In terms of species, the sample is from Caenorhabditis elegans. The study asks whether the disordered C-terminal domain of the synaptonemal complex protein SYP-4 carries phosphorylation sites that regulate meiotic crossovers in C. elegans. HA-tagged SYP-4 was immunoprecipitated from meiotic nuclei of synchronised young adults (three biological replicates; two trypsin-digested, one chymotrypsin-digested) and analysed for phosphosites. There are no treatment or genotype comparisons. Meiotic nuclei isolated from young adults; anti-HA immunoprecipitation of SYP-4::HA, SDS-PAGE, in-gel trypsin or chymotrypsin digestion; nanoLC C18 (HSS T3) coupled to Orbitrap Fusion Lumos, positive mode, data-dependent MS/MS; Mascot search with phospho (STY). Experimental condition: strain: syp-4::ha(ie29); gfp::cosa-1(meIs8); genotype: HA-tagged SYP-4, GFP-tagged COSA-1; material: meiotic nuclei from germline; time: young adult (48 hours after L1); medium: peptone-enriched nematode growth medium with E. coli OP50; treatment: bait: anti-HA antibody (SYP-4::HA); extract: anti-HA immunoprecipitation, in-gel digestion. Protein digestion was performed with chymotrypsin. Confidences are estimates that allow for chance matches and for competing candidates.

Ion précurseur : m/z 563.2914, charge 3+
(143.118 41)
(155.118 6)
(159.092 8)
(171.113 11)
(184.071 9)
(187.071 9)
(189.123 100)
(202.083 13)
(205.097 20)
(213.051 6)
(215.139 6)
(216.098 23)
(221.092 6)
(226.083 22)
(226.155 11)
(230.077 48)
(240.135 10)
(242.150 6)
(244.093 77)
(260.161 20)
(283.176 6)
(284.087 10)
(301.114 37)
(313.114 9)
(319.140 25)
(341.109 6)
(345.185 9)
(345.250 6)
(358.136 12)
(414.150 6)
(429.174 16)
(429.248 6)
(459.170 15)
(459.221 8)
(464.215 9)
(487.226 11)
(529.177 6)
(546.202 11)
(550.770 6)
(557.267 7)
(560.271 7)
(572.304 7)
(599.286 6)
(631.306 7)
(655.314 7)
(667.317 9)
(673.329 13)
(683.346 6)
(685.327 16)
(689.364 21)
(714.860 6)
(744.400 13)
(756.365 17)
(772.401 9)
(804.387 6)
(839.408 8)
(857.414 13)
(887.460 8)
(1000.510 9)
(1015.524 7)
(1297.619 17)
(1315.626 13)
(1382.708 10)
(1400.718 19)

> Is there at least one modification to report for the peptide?
No modification to report.

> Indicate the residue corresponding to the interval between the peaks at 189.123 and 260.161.
Gap 71.038: alanine (A), residue mass 71.037.

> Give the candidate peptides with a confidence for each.
NDAQKQATKDAGSIAGL
ID confidence: 99%

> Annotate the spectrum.
y2-H2O (171.11) | y2 (189.12) | a2 (202.08) | b2-NH3 (213.05) | int. AGS (216.10) | b2 (230.08) | y3-H2O (242.15) | int. DAG (244.09) | y3 (260.16) | b3-NH3 (284.09) | b3 (301.11) | b4 (429.17) | int. KQAT (429.25) | b10++ (550.77) | b5 (557.27) | b6-H2O (667.32) | b6 (685.33) | b14++ (714.86) | b7 (756.37) | b8-H2O (839.41) | b8 (857.41) | b13-H2O (1297.62) | b13 (1315.63)

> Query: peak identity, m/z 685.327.
The peak at m/z 685.327 belongs to b6, i.e. the first 6 residues (NDAQKQ), charge 1+.